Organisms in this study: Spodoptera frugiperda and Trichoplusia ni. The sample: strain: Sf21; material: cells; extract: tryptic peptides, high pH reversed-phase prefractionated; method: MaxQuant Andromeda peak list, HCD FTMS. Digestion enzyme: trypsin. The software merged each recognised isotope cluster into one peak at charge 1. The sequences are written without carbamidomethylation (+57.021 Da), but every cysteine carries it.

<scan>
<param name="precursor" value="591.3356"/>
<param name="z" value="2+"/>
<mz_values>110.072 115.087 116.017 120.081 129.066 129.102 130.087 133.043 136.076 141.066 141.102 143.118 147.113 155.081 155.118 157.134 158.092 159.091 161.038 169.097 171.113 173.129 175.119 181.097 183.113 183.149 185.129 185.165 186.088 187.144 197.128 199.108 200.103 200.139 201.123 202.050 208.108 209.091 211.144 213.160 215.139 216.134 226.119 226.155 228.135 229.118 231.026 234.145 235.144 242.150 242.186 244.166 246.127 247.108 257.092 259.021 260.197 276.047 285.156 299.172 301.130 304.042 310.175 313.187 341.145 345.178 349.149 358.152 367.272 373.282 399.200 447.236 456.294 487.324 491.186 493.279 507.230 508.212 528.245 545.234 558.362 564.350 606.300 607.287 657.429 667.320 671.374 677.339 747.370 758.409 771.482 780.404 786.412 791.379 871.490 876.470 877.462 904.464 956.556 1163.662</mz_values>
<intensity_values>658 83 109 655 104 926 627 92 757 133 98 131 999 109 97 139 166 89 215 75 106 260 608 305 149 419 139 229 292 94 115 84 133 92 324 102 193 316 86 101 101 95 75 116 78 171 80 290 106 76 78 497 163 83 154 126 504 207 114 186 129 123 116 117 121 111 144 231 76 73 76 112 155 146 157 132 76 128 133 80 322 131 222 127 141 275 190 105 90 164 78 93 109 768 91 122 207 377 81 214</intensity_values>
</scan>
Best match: QPANNVANILK
Posterior probability: 0.99
Close rivals: none
Chemical formula: C51H88N16O16; Intensity explained: 34%; Backbone bonds with an ion: 8 of 10; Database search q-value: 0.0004; Order taken from the database: Q1-P2, A3-N4
Peak identities: 129.102 (y1-H2O) | 130.087 (y1-NH3) | 147.113 (y1) | 208.108 (b2-H2O) | 209.091 (b2-NH3) | 226.119 (b2) | 242.186 (y2-H2O) | 260.197 (y2) | 285.156 (internal NVA) | 299.172 (internal ANI) | 373.282 (y3) | 399.200 (internal ANNV) | 487.324 (y4) | 507.230 (b5-H2O) | 508.212 (b5-NH3) | 558.362 (y5) | 606.300 (b6-H2O) | 607.287 (b6-NH3) | 657.429 (y6) | 677.339 (b7-H2O) | 771.482 (y7) | 791.379 (b8-H2O) | 904.464 (b9-H2O) | 956.556 (y9)